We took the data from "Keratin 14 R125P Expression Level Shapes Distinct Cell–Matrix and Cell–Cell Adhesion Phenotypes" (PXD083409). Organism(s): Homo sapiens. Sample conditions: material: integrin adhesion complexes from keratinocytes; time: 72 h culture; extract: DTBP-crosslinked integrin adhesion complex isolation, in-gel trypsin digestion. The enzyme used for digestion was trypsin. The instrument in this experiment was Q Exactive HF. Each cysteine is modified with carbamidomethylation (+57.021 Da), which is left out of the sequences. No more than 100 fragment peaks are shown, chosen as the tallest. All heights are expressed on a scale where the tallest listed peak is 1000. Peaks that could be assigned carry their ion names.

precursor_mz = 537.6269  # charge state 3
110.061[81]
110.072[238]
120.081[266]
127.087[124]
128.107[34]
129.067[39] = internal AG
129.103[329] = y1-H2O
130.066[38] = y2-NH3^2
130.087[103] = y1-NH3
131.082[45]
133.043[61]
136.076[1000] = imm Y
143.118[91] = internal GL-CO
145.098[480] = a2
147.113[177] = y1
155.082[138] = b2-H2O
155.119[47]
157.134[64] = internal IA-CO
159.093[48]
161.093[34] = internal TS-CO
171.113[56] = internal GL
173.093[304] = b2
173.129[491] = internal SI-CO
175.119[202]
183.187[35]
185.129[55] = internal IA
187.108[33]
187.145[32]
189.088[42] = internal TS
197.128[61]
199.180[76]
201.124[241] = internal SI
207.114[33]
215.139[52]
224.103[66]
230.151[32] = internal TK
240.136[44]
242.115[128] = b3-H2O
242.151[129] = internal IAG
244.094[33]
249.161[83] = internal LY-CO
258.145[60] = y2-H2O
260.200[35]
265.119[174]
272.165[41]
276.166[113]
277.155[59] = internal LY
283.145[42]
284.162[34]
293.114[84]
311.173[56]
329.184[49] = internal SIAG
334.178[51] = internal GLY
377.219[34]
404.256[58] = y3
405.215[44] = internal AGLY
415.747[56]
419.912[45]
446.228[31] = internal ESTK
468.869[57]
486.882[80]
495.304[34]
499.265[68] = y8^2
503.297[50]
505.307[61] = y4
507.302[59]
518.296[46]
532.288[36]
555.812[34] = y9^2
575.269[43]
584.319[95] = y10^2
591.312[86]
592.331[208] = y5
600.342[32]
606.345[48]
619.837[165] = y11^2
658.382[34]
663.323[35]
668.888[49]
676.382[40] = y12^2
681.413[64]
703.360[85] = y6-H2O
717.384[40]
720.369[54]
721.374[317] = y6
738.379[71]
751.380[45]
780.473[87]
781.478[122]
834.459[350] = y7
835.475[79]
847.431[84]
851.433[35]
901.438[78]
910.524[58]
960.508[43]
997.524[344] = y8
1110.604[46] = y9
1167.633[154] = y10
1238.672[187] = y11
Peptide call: ATSIAGLYLESTKEK
Assignment confidence: high
Could also be: none
Formula: C71H119N17O25
Calculated monoisotopic mass: 1609.8563 Da
Bond coverage: 12 of 14
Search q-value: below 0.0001
Protein match: Isoform 3 of Dystonin (DST, Q03001-3)
Residues whose order the peaks leave open: A1-T2, K13-E14